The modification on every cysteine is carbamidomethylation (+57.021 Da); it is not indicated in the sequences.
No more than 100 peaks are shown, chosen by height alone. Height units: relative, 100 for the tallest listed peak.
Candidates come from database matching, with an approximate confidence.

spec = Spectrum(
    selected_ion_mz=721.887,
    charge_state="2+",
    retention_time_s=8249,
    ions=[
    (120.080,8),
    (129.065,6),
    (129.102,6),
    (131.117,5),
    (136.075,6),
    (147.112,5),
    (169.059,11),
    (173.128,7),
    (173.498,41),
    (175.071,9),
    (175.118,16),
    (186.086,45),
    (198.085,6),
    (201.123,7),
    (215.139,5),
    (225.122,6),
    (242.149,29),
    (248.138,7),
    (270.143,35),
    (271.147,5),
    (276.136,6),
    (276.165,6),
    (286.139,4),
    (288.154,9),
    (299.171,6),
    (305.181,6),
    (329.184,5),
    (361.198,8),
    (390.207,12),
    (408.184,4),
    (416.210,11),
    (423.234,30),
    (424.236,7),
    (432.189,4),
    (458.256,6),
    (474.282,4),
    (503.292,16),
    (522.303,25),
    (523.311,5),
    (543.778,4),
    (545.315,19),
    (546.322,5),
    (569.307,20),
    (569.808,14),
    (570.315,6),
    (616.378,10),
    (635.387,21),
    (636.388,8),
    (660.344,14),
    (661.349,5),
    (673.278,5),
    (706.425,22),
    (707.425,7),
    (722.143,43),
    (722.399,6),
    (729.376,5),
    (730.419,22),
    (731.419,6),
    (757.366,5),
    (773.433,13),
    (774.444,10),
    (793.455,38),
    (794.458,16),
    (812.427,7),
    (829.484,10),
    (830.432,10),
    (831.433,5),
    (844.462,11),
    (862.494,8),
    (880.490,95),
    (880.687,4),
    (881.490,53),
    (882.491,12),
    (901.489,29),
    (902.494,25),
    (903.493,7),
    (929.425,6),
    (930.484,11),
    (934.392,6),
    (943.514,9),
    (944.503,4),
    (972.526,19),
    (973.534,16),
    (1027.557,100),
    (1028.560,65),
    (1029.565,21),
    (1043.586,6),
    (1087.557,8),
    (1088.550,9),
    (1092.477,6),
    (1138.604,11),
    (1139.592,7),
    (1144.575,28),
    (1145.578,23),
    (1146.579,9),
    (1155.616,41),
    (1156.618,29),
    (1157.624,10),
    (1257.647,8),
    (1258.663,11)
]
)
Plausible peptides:
1. SSIQFSSALVFTR [0.99]
Elemental formula: C65H103N17O20; Calculated mass: 1441.7565 Da; Intensity explained: 53%; Protein match: Glycosylated lysosomal membrane protein (Glmp, Q9JHJ3); Species: Mus musculus; Observed mass: 1441.759 Da; Residues whose order the peaks leave open: none
Marked peaks: y1+ +R (175.118), y2+ +T (276.165), y3+ +F (423.234), y4+ +V (522.303), y5+ +L (635.387), y6+ +A (706.425), y7+ +S (793.455), y8+ +S (880.490), y9+ +F (1027.557), y10+ +Q (1155.616), b2+ +SS (175.071), b3+ +I (288.154), b4+ +Q (416.210), y10-H2O++ (569.307), b3-H2O+ (270.143), internal SI-CO (173.128), internal SI (201.123), internal IQ (242.149), internal QF-CO (248.138), internal QF (276.136), internal SIQ (329.184), Imm-F (120.080), b3-H2O+ isotope (271.147), y3+ isotope (424.236), y4+ isotope (523.311), y10-H2O++ isotope (569.808), y10-H2O++ 2nd isotope (570.315), y5+ isotope (636.388), y6+ isotope (707.425), y7+ isotope (794.458), y8+ isotope (881.490), y8+ 2nd isotope (882.491), y9+ isotope (1028.560), y9+ 2nd isotope (1029.565), y10+ isotope (1156.618), y10+ 2nd isotope (1157.624)

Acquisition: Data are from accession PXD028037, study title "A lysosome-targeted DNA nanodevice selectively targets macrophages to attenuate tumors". The sample was obtained from Mus musculus. Cleavage enzyme: trypsin. Fragmentation: HCD; instrument: Orbitrap Fusion Lumos.